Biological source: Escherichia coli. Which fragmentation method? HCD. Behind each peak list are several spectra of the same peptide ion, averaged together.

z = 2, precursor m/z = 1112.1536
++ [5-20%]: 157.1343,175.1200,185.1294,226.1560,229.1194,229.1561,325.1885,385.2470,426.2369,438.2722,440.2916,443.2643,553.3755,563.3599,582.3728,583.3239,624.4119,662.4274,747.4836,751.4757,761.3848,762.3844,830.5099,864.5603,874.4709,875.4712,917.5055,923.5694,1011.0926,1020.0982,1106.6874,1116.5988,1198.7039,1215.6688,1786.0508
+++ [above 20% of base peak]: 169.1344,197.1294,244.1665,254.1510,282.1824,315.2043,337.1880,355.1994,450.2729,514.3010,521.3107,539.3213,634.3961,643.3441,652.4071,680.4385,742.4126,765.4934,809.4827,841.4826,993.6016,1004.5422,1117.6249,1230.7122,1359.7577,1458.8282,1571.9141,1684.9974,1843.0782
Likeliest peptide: ALPVGTLLVELIYVVEAQAPK
Certainty: 99%
Also possible: none in contention
Calculated monoisotopic mass: 2222.2926 Da
Source protein: RNA polymerase-associated protein RapA (rapA, P60240)
Order not fixed by the main ion series: A1-L2, P20-K21
Peaks accounted for:
y9 1004.5422
y12 1359.7577
y13 1458.8282
y10 1117.6249
y14 1571.9141
y2 244.1665
y11 1230.7122
internal PV-CO 169.1344
y7 742.4126
y5 514.3010
b7 652.4071
b7-H2O 634.3961
internal PVG 254.1510
y6 643.3441
y8 841.4826
internal PVGT 355.1994
y3 315.2043
internal PV 197.1294
b6 539.3213
b3 282.1824
b8 765.4934
y17 1843.0782
b6-H2O 521.3107
y15 1684.9974
b10 993.6016
y4 443.2643
b11 1106.6874
b9 864.5603
b8-H2O 747.4836
b5 438.2722
y4-NH3 426.2369
internal VE 229.1194
y19-H2O^2 1011.0926
a7 624.4119
b2 185.1294
a2 157.1343
y16 1786.0508
internal GTLL 385.2470
y2-H2O 226.1560
y19^2 1020.0982